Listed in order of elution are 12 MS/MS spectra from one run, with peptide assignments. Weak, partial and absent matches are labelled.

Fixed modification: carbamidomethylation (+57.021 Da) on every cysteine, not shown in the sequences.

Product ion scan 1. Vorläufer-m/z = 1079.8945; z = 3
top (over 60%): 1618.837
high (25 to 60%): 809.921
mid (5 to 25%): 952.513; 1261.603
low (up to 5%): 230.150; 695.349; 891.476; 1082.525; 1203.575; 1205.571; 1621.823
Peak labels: -
Candidate: unassigned

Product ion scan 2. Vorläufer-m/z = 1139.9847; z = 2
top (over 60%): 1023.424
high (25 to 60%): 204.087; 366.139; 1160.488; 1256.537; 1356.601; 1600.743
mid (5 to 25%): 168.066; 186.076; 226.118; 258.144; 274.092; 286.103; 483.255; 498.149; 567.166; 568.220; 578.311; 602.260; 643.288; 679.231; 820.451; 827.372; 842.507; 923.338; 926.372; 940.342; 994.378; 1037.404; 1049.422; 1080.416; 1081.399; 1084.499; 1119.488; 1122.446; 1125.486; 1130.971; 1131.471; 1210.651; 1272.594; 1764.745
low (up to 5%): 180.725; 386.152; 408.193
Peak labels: 1023.424 y9, 1256.537 b11, 1600.743 y14, 1356.601 y12, 1160.488 y10, 1131.471 prec-NH3++, 679.231 b6, 1130.971 prec-H2O++, 568.220 y4, 923.338 b8, 578.311 internal PFPVH, 926.372 y8, 1119.488 b10, 408.193 y3
Candidate: SCE(me)SNSPFPVHPGTAECCTK - 35%

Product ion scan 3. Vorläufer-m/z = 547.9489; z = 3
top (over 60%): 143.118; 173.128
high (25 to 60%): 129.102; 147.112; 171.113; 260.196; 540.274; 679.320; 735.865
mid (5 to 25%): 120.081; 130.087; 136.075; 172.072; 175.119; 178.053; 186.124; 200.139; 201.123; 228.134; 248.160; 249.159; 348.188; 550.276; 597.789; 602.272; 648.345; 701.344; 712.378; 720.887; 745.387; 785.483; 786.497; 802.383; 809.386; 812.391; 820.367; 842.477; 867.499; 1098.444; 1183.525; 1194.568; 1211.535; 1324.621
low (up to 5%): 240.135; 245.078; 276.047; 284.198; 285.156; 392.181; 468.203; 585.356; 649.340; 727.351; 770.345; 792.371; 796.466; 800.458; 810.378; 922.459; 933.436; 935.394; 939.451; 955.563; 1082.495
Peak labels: -
Candidate: none found

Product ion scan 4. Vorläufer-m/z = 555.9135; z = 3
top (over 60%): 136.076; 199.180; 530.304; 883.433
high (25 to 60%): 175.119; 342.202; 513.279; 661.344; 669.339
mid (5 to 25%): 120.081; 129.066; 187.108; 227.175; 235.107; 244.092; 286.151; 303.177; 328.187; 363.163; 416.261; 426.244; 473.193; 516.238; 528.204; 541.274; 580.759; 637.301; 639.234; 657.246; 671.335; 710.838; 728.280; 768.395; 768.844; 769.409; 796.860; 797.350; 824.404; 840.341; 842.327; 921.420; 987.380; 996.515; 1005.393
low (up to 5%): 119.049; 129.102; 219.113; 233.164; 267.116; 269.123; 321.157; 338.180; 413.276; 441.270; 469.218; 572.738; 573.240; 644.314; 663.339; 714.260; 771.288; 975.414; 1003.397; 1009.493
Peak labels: 530.304 y4, 136.076 imm Y, 513.279 y4-NH3, 661.344 y5, 175.119 y1, 244.092 b3, 120.081 imm F, 416.261 y3, 129.066 b2, 657.246 b6, 842.327 b8, 303.177 y2, 1005.393 b9, 286.151 y2-NH3, 824.404 y6, 728.280 b7, 987.380 b9-H2O, 639.234 b6-H2O, 921.420 y7-NH3, 644.314 y5-NH3, 1009.493 y8, 573.240 y9-NH3++, 572.738 y9-H2O++
Candidate: AGDFLEANYMNLQR with an aluminium ion in place of three protons (+23.958 Da); the site is not settled - 90%
Organism: Homo sapiens

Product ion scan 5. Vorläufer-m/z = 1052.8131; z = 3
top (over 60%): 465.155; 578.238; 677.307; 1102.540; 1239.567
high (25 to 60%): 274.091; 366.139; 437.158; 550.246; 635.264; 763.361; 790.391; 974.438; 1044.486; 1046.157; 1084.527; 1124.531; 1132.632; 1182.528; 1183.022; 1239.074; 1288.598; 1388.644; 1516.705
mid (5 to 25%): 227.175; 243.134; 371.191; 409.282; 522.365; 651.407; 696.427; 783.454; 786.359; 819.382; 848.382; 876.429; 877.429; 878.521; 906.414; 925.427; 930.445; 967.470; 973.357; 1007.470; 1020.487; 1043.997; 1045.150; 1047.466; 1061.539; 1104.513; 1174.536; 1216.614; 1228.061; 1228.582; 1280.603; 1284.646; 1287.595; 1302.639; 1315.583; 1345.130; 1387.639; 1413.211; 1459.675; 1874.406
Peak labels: -
Candidate: unknown

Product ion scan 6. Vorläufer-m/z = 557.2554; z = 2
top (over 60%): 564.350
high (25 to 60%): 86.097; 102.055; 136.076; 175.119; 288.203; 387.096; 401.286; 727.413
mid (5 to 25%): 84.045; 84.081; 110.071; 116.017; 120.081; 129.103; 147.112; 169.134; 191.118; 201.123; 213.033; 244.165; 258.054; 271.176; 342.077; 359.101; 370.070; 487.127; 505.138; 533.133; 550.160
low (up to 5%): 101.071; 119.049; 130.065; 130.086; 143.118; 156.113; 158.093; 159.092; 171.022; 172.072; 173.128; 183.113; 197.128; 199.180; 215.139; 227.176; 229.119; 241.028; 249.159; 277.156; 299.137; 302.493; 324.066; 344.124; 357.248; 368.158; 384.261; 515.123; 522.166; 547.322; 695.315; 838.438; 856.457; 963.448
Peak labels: 564.350 y4, 401.286 y3, 136.076 imm Y, 387.096 b3, 175.119 y1, 727.413 y5, 288.203 y2, 86.097 imm L/I, 102.055 imm E, 370.070 b3-NH3, 258.054 b2, 550.160 b4, 359.101 a3, 84.045 imm E-H2O, 533.133 b4-NH3, 271.176 y2-NH3, 522.166 a4, 856.457 y6, 547.322 y4-NH3, 199.180 internal LL-CO, 838.438 y6-H2O, 277.156 internal YL, 158.093 y1-NH3, 241.028 b2-NH3, 227.176 internal LL, 249.159 internal YL-CO, 384.261 y3-NH3
Candidate: CN(-nh3)EYYLLR - 90%
Share of listed intensity explained: 71% | Organism: Homo sapiens

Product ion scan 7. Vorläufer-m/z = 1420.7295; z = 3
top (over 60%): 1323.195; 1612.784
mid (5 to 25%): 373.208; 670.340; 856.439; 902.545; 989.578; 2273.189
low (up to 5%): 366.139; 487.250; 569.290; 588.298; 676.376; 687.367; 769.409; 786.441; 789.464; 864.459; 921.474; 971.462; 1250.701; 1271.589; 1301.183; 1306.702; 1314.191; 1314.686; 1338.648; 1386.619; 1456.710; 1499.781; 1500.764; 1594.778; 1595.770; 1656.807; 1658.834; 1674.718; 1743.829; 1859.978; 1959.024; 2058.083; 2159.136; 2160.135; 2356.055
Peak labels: -
Candidate: no peptide assigned

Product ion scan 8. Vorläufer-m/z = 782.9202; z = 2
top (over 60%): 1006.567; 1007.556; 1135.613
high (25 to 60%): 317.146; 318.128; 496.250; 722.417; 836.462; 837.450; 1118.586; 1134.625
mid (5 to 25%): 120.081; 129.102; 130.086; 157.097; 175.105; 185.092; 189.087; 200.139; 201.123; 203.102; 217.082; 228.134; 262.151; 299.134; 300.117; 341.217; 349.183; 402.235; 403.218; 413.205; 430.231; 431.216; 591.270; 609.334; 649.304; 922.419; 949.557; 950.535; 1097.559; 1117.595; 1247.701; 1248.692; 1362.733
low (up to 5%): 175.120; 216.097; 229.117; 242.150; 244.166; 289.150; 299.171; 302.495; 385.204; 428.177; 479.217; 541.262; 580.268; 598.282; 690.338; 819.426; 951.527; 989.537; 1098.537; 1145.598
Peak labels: 1135.613 y10, 1006.567 y9, 836.462 y7, 496.250 y4, 317.146 b3, 1118.586 y10-NH3, 722.417 y6, 200.139 internal NI-CO, 609.334 y5, 1117.595 y10-H2O, 203.102 b2, 1248.692 y11, 300.117 b3-NH3, 185.092 b2-H2O, 349.183 y3, 299.134 b3-H2O, 1362.733 y12, 402.235 a4, 430.231 b4, 175.105 a2, 228.134 internal NI, 120.081 imm F, 341.217 internal INL, 262.151 y2, 413.205 b4-NH3, 216.097 internal TN, 175.120 y1, 598.282 b6-H2O, 289.150 a3, 989.537 y9-NH3, 541.262 b5-H2O, 819.426 y7-NH3
Candidate: TTNIQ(deam)GINLLFSSR - 80%; or TTNIQGIN(deam)LLFSSR - 15%

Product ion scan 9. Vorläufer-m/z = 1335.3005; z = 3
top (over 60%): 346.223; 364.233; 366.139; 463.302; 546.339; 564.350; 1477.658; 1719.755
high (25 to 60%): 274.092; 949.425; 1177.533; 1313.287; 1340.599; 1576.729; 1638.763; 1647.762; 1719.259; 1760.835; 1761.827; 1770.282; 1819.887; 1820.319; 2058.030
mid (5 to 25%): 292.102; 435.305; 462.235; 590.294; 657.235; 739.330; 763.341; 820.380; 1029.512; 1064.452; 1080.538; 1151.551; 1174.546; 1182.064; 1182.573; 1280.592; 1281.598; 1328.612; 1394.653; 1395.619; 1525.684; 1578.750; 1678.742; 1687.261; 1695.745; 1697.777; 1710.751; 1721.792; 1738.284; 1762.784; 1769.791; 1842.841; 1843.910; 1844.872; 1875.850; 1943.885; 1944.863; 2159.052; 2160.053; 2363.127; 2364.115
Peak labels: -
Candidate: no confident match

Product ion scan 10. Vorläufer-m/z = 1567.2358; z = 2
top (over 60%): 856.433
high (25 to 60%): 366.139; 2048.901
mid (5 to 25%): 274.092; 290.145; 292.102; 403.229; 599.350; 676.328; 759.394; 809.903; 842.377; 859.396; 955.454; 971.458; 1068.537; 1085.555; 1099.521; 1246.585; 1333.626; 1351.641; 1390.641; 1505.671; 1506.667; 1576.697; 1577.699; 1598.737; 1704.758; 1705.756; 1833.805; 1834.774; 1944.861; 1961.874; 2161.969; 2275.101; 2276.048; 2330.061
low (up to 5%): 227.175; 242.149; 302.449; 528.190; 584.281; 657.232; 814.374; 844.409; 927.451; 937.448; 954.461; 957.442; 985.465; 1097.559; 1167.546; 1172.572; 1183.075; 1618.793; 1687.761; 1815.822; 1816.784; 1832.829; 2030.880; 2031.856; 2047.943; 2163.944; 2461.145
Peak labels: 856.433 y7, 2048.901 y18, 599.350 y5, 2161.969 y19, 1390.641 y12, 971.458 y8, 842.377 b7-NH3, 1506.667 y13 isotope, 1577.699 y14 isotope, 1505.671 y13, 1833.805 y16, 955.454 b8-NH3, 1576.697 y14, 403.229 y3, 859.396 b7, 1961.874 y17, 1246.585 y10, 1705.756 y15, 1085.555 b9, 759.394 y6, 290.145 y2, 1068.537 b9-NH3, 1099.521 y9, 1944.861 y17-NH3, 1333.626 y11, 954.461 b8-H2O, 1687.761 y15-H2O, 1816.784 y16-NH3, 2031.856 y18-NH3, 1815.822 y16-H2O, 2461.145 y21, 242.149 b2, 227.175 internal LL, 2030.880 y18-H2O
Candidate: LQETSNWLLSQQQ(deam)ADGSFQDPCPVLDR - 45%; or LQETSNWLLSQQ(deam)QADGSFQDPCPVLDR - 45%
Organism: Homo sapiens

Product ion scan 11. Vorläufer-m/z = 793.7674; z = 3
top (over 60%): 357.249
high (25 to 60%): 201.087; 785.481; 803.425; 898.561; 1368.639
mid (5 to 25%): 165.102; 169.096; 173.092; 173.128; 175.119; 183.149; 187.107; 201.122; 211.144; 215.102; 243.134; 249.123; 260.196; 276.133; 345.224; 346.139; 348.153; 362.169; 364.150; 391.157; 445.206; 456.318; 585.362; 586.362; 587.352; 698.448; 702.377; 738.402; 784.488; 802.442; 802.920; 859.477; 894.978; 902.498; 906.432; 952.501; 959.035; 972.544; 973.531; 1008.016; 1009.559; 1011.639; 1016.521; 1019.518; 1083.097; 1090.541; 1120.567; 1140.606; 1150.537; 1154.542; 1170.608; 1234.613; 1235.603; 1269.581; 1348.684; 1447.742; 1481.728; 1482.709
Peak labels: 357.249 y3, 785.481 y7, 1368.639 b12, 898.561 y8, 456.318 y4, 902.498 y16++, 1009.559 y18++, 215.102 b2, 201.122 internal LS, 1481.728 b13, 1083.097 y19++, 959.035 y17++, 698.448 y6, 183.149 internal PL-CO, 187.107 a2, 173.128 internal LS-CO, 585.362 y5, 1011.639 y9, 1150.537 b10, 211.144 internal PL, 249.123 internal FT, 260.196 y2, 445.206 b4-H2O, 346.139 internal DFT-H2O, 364.150 internal DFT, 362.169 b3, 1140.606 y20++, 243.134 internal LQ(deam)
Candidate: VDFTLSSERDFALLSLQ(deam)VPLK - 99%
Share of listed intensity explained: 51%

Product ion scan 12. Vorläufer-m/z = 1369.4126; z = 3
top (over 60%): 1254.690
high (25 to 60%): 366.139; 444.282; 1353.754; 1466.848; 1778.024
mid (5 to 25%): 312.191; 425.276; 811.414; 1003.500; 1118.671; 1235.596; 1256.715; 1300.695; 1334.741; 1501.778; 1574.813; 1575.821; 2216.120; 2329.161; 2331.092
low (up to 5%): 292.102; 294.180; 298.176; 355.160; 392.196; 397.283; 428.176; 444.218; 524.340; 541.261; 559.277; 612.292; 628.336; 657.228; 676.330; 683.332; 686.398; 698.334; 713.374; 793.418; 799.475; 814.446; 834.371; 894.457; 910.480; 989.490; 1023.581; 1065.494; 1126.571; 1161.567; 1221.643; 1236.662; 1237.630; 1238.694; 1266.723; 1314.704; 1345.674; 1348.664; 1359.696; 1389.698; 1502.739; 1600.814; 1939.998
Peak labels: 1254.690 y11, 1778.024 y16, 1353.754 y12, 1466.848 y13, 444.282 y4, 425.276 internal LPTI, 2329.161 b23, 312.191 internal LPT, 2216.120 b22, 698.334 internal PEQTIE, 612.292 b7-H2O, 1939.998 b20, 1236.662 y11-H2O, 814.446 b9, 294.180 internal LPT-H2O, 298.176 internal IPS, 541.261 b6-H2O, 355.160 internal PEQ, 428.176 b5-H2O, 559.277 b6, 686.398 y6, 683.332 b8-H2O
Candidate: SVSDGIAALDLNAVAN(deam)KIADFELPTIIVPEQTIEIPSIK - 40%; or SVSDGIAALDLN(deam)AVANKIADFELPTIIVPEQTIEIPSIK - 40%

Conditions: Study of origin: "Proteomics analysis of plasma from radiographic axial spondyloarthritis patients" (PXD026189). This one is from Homo sapiens. Conditions of this sample: material: depleted plasma; treatment: adalimumab; clinical group: axial spondyloarthritis, non-responder. enzyme=trypsin. Measurements were performed with Q Exactive HF as the instrument.